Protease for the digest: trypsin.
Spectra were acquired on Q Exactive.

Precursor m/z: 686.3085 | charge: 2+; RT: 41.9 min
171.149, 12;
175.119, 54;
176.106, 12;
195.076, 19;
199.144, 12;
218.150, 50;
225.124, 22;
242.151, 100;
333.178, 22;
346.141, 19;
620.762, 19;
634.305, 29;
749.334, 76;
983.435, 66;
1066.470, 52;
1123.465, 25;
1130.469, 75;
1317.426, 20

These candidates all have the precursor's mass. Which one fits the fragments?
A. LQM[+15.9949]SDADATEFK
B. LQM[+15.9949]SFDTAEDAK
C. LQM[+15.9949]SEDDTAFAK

The peptide is LQM[+15.9949]SFDTAEDAK (B).

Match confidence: high
Assignments: y2 (218.150) | y3 (333.178) | y6 (634.305) | y7 (749.334) | y9 (983.435) | y10 (1130.469) | b2 (242.151) | y10-CH4SO (1066.470) | y11-H2O(2+) (620.762) | b2-NH3 (225.124)